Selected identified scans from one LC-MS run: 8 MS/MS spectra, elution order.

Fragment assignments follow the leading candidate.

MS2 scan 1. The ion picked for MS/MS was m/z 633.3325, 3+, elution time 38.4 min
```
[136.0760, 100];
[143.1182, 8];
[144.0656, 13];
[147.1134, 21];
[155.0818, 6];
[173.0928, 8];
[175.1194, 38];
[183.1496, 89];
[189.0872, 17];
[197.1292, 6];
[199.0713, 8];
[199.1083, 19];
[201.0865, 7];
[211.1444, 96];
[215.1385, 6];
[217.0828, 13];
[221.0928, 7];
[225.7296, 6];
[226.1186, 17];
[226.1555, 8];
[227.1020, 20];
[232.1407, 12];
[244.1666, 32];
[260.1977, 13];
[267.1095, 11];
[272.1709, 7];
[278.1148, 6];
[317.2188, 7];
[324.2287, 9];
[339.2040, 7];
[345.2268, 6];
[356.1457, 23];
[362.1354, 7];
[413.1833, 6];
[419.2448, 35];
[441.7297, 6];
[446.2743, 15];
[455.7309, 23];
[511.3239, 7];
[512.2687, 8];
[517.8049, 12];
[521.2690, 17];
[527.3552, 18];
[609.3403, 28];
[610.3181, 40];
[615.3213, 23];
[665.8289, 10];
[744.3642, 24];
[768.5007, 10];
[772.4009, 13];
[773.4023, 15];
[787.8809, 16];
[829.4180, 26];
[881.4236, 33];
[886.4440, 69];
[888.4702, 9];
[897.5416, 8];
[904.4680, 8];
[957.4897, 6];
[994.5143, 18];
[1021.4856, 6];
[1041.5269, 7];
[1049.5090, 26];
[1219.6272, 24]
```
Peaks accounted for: 175.1194 (y1), 183.1496 (a2), 211.1444 (b2), 272.1709 (y2), 324.2287 (b3), 339.2040 (PQI internal), 356.1457 (PEE internal), 610.3181 (y11^2), 615.3213 (y6), 665.8289 (y12-H2O^2), 744.3642 (y7), 787.8809 (y14^2), 881.4236 (y8), 904.4680 (b8), 994.5143 (y9), 1219.6272 (y11)
Likeliest peptide: PLIPEEPQIHESAQGPR (confidence 0.99)
Theoretical neutral mass: 1896.9694 Da | Precursor mass error: +3.3 ppm | Bond coverage: 9 of 16 | Protein match: Uncharacterized protein (OGH68_27760, A0ABY6IDE4) | Taxon: Streptomyces peucetius | Observed mass: 1896.976 Da
Further peaks fit a co-eluting peptide: DTYGGYYTLGR (2+), giving 217.0828 (b2), 232.1407 (y2), 345.2268 (y3), 446.2743 (y4), 609.3403 (y5), 772.4009 (y6), 829.4180 (y7), 886.4440 (y8), 1049.5090 (y9)

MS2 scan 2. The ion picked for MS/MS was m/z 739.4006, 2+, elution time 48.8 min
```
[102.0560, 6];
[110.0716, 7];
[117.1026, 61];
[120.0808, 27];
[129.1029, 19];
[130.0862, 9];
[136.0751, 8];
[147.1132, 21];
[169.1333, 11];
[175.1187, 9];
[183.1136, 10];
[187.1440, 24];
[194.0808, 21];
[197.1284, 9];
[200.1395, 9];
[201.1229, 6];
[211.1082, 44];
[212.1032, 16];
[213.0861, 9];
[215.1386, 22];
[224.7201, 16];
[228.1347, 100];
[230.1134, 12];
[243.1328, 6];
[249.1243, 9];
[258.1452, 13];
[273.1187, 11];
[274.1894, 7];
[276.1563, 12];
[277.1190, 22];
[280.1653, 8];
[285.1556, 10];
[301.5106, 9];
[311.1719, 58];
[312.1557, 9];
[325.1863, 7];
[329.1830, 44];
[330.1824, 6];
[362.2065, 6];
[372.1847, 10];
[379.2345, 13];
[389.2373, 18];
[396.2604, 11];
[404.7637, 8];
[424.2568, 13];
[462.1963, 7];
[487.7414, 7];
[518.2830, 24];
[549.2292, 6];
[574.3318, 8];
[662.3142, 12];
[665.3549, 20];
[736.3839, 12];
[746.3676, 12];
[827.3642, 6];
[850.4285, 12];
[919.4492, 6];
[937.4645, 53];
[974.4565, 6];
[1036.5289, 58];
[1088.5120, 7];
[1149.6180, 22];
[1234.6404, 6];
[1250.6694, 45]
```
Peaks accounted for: 102.0560 (E immonium), 120.0808 (F immonium), 129.1029 (y1-H2O), 130.0862 (y1-NH3), 147.1132 (y1), 187.1440 (TI-CO internal), 197.1284 (TI-H2O internal), 200.1395 (a2), 211.1082 (b2-NH3), 212.1032 (QT-H2O internal), 215.1386 (TI internal), 228.1347 (b2), 230.1134 (QT internal), 243.1328 (EL internal), 249.1243 (FE-CO internal), 258.1452 (y2-H2O), 273.1187 (SNA internal), 276.1563 (y2), 277.1190 (FE internal), 311.1719 (b3-H2O), 312.1557 (b3-NH3), 329.1830 (b3), 389.2373 (y3), 424.2568 (b4-H2O), 462.1963 (NAFE internal), 518.2830 (y4), 665.3549 (y5), 736.3839 (y6), 850.4285 (y7), 919.4492 (y8-H2O), 937.4645 (y8), 1036.5289 (y9), 1149.6180 (y10), 1250.6694 (y11)
Likeliest peptide: VQTIVSNAFELEK (confidence 0.99)
Theoretical neutral mass: 1476.7824 Da | Precursor mass error: +2.9 ppm | Bond coverage: 11 of 12 | Protein match: Alanine dehydrogenase (ald, A0ABY6IHQ3) | Taxon: Streptomyces peucetius | Observed mass: 1476.787 Da

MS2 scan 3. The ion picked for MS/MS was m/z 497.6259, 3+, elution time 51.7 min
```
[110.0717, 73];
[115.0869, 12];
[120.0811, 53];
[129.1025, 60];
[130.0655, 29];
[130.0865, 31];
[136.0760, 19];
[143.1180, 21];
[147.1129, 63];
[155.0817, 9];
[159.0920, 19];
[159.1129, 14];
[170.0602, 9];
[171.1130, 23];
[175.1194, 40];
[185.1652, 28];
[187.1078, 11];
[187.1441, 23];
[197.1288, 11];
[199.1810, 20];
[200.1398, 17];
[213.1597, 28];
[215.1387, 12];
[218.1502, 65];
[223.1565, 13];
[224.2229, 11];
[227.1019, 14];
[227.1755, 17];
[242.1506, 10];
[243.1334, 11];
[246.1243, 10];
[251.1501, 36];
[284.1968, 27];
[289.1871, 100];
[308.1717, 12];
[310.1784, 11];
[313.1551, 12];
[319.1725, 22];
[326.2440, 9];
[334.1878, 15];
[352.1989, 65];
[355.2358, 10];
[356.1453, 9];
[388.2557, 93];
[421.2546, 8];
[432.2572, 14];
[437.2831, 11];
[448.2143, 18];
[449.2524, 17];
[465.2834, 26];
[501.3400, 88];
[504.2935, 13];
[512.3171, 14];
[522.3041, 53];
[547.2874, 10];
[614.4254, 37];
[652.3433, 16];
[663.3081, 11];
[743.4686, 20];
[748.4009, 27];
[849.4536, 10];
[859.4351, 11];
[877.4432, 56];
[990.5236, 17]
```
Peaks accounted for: 110.0717 (H immonium), 129.1025 (y1-H2O), 130.0865 (y1-NH3), 143.1180 (LG-CO internal), 147.1129 (y1), 155.0817 (GP internal), 171.1130 (LG internal), 185.1652 (LV-CO internal), 187.1441 (a2), 197.1288 (b2-H2O), 199.1810 (LL-CO internal), 200.1398 (y2-H2O), 213.1597 (LV internal), 215.1387 (b2), 218.1502 (y2), 223.1565 (LH-CO internal), 227.1019 (PE internal), 227.1755 (LL internal), 242.1506 (VAA internal), 243.1334 (EL internal), 251.1501 (LH internal), 284.1968 (LVA internal), 289.1871 (y3), 308.1717 (HLG internal), 310.1784 (b6^2), 326.2440 (LLV internal), 334.1878 (b3-H2O), 352.1989 (b3), 355.2358 (LVAA internal), 356.1453 (PEE internal), 388.2557 (y4), 421.2546 (LHLG internal), 465.2834 (b4), 501.3400 (y5), 504.2935 (b5-H2O), 522.3041 (b5), 614.4254 (y6), 743.4686 (y7), 748.4009 (b7), 859.4351 (b8-H2O), 877.4432 (b8), 990.5236 (b9)
Likeliest peptide: TLHLGPEELLVAAK (confidence 0.99)
Theoretical neutral mass: 1489.8504 Da | Precursor mass error: +3.6 ppm | Bond coverage: 12 of 13 | Protein match: Cation diffusion facilitator family transporter (OGH68_13760, A0ABY6I619) | Taxon: Streptomyces peucetius | Observed mass: 1489.856 Da

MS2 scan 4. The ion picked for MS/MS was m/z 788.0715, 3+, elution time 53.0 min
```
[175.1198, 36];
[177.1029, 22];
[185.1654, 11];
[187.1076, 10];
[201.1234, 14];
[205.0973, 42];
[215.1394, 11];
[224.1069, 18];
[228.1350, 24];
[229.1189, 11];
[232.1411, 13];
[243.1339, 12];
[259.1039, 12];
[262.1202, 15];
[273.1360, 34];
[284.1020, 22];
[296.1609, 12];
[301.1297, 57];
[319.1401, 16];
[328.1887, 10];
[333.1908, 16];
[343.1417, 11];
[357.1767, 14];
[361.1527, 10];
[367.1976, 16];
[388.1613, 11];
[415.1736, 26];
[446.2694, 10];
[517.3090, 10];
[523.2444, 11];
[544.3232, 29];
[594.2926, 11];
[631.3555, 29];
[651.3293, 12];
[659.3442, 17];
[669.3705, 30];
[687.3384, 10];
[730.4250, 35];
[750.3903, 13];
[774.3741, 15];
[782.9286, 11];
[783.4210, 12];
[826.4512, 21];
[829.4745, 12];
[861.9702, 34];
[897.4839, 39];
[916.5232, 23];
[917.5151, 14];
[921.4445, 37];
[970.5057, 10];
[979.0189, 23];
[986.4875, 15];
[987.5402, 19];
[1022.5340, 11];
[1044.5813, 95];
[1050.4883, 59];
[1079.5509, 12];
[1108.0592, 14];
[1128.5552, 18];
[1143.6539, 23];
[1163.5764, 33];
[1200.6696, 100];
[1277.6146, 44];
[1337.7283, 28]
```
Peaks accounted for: 175.1198 (y1), 177.1029 (a2), 187.1076 (SV internal), 201.1234 (LS internal), 205.0973 (b2), 228.1350 (GGL internal), 259.1039 (GGGS internal), 262.1202 (b3), 301.1297 (b4-H2O), 319.1401 (b4), 333.1908 (y3), 388.1613 (b5-H2O), 446.2694 (y4), 517.3090 (y5), 631.3555 (y6), 669.3705 (y14^2), 730.4250 (y7), 782.9286 (y17^2), 826.4512 (y18^2), 829.4745 (y8), 861.9702 (y19^2), 897.4839 (y20^2), 916.5232 (y9), 970.5057 (y21-NH3^2), 979.0189 (y21^2), 987.5402 (y10), 1022.5340 (y22^2), 1044.5813 (y11), 1079.5509 (y24^2), 1108.0592 (y25^2), 1143.6539 (y12), 1200.6696 (y13), 1337.7283 (y14)
Likeliest peptide: FGGGSYAASGGLHGVGASVVNALSAR (confidence 0.99)
Theoretical neutral mass: 2361.1826 Da | Precursor mass error: +4.3 ppm | Bond coverage: 22 of 25 | Protein match: DNA topoisomerase (ATP-hydrolyzing) (OGH68_27810, A0ABY6IFD4) | Taxon: Streptomyces peucetius | Observed mass: 2361.193 Da

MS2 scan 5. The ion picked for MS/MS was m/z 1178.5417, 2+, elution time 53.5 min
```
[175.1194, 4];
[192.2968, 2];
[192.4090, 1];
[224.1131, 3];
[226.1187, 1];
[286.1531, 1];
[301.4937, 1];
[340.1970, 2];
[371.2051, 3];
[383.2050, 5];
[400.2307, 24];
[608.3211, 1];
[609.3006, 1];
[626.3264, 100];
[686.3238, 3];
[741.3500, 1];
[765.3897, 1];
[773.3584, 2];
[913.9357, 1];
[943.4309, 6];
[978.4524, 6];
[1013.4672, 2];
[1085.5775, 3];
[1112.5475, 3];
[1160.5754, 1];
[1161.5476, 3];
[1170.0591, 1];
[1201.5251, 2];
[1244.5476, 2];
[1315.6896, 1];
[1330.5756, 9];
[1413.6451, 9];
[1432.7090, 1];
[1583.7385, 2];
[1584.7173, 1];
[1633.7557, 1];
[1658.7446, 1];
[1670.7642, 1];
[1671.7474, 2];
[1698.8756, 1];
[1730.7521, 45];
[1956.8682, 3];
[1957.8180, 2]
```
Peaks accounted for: 175.1194 (y1), 226.1187 (PAG internal), 286.1531 (b2), 383.2050 (y4-NH3), 400.2307 (y4), 608.3211 (y6-H2O), 609.3006 (y6-NH3), 626.3264 (y6), 686.3238 (b5), 741.3500 (y7), 773.3584 (b6), 913.9357 (y16^2), 943.4309 (y9), 978.4524 (y17^2), 1112.5475 (b9), 1244.5476 (y11), 1413.6451 (b11), 1583.7385 (y14), 1670.7642 (y15), 1730.7521 (b14), 1956.8682 (b16)
Likeliest peptide: VWDERSPLEWDMADPEPAGR (confidence 0.99)
Theoretical neutral mass: 2355.0590 Da | Precursor mass error: +4.2 ppm | Bond coverage: 11 of 19 | Observed mass: 2355.069 Da

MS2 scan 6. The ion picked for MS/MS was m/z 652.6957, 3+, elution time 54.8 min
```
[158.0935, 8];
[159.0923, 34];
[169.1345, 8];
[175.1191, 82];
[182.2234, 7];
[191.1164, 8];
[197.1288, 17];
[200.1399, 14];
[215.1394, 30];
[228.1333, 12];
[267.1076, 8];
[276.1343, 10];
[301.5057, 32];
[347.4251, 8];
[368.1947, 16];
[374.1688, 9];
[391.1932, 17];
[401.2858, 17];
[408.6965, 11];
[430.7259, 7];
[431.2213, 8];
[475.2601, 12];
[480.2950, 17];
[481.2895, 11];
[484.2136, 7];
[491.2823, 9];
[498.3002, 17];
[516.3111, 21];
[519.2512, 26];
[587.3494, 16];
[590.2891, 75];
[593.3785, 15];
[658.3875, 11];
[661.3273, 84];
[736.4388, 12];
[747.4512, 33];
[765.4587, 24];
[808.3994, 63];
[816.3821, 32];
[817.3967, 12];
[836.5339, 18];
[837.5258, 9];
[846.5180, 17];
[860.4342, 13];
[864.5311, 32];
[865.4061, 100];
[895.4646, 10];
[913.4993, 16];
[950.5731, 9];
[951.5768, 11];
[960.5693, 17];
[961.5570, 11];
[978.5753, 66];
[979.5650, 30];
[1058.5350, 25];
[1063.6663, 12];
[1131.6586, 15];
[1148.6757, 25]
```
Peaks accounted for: 158.0935 (y1-NH3), 175.1191 (y1), 200.1399 (NL-CO internal), 215.1394 (a2), 228.1333 (NL internal), 276.1343 (GFA internal), 368.1947 (PGVN internal), 374.1688 (y3-NH3), 391.1932 (y3), 480.2950 (b4-H2O), 498.3002 (b4), 519.2512 (y4), 590.2891 (y5), 593.3785 (b5-H2O), 661.3273 (y6), 747.4512 (b7-H2O), 765.4587 (b7), 808.3994 (y7), 836.5339 (a8), 846.5180 (b8-H2O), 864.5311 (b8), 865.4061 (y8), 950.5731 (a9), 951.5768 (a9 isotope), 960.5693 (b9-H2O), 961.5570 (b9-NH3), 978.5753 (b9), 1131.6586 (b11-NH3), 1148.6757 (b11)
Likeliest peptide: EIVRLPGVNLGFAAQTDR (confidence 0.99)
Theoretical neutral mass: 1955.0589 Da | Precursor mass error: +3.3 ppm | Bond coverage: 11 of 17 | Observed mass: 1955.065 Da

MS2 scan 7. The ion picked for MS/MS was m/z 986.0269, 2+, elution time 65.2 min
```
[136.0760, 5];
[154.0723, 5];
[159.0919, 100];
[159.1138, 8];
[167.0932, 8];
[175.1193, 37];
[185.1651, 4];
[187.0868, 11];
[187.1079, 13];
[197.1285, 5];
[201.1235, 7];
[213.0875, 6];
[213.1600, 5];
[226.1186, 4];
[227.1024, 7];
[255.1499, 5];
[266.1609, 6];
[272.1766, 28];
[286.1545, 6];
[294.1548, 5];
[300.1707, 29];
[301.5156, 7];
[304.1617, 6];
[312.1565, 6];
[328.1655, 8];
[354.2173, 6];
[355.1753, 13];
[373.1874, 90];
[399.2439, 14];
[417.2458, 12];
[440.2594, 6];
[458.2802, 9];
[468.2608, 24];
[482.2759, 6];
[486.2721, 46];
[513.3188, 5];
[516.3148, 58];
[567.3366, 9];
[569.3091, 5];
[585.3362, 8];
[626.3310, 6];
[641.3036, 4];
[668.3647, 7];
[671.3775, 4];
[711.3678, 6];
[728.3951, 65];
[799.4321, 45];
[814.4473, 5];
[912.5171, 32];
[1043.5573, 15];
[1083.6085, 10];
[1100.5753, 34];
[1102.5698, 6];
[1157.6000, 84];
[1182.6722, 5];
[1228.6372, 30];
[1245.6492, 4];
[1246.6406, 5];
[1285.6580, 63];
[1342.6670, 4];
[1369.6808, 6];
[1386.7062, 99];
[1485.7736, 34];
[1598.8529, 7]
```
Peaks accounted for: 159.0919 (W immonium), 159.1138 (a2), 175.1193 (y1), 185.1651 (LV-CO internal), 187.1079 (b2), 201.1235 (VT internal), 213.0875 (PD internal), 213.1600 (LV internal), 272.1766 (WL-CO internal), 286.1545 (y2-H2O), 300.1707 (WL internal), 304.1617 (y2), 312.1565 (PDV internal), 355.1753 (b3-H2O), 373.1874 (b3), 417.2458 (y3), 458.2802 (a4), 468.2608 (b4-H2O), 486.2721 (b4), 516.3148 (y4), 585.3362 (b5), 711.3678 (y6-NH3), 728.3951 (y6), 799.4321 (y7), 814.4473 (b8), 912.5171 (y8), 1043.5573 (y9), 1100.5753 (y10), 1157.6000 (y11), 1228.6372 (y12), 1285.6580 (y13), 1369.6808 (y14-NH3), 1386.7062 (y14), 1485.7736 (y15), 1598.8529 (y16)
Likeliest peptide: SVWLVTGAGGMLAPDVLER (confidence 0.99)
Theoretical neutral mass: 1970.0295 Da | Precursor mass error: +4.9 ppm | Bond coverage: 16 of 18 | Protein match: dTDP-4-dehydrorhamnose reductase (rfbD, A0ABY6I531) | Taxon: Streptomyces peucetius | Observed mass: 1970.039 Da

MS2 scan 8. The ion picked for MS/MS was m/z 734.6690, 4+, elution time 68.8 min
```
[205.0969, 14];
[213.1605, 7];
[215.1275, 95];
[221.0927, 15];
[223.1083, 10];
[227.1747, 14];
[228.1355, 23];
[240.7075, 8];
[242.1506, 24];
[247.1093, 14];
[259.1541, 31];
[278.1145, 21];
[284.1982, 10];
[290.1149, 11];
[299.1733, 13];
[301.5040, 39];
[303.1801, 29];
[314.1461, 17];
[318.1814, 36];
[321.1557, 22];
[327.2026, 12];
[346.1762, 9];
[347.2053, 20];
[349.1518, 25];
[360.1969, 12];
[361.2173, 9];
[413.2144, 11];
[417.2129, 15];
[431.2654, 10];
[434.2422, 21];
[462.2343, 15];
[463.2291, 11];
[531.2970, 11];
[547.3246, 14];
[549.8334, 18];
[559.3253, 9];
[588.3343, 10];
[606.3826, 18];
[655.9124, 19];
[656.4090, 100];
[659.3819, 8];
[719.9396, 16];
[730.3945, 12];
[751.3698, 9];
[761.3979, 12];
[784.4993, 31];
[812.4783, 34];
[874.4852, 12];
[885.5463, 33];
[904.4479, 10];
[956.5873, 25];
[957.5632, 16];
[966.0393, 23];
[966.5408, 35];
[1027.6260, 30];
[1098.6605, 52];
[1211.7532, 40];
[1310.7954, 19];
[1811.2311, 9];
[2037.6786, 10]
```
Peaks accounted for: 205.0969 (GF internal), 213.1605 (VI internal), 221.0927 (b2), 227.1747 (LI internal), 228.1355 (QV internal), 242.1506 (GAL internal), 278.1145 (b3), 284.1982 (LIG internal), 314.1461 (GQQ internal), 318.1814 (IGF internal), 321.1557 (a4), 327.2026 (TKP internal), 349.1518 (b4), 361.2173 (y3), 413.2144 (GQQV internal), 431.2654 (LIGF internal), 434.2422 (a5), 462.2343 (b5), 549.8334 (y11^2), 606.3826 (y12^2), 655.9124 (y13^2), 656.4090 (y6), 719.9396 (y14^2), 761.3979 (b8-H2O), 784.4993 (y7), 812.4783 (y16^2), 874.4852 (b9-H2O), 885.5463 (y8), 956.5873 (y9), 966.0393 (y19^2), 966.5408 (y19^2 isotope), 1027.6260 (y10), 1098.6605 (y11), 1211.7532 (y12), 1310.7954 (y13)
Likeliest peptide: GYGALIGFLLGSYGQQVIAAATKPVVSVR (confidence 0.99)
Theoretical neutral mass: 2934.6331 Da | Precursor mass error: +4.7 ppm | Bond coverage: 16 of 28 | Observed mass: 2934.647 Da

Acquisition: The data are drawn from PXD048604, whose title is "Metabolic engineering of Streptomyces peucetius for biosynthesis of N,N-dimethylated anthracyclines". Organism: Streptomyces peucetius subsp. caesius. The peptides come from proteins digested with trypsin. Instrument used: Q Exactive HF. Fragmentation used: HCD.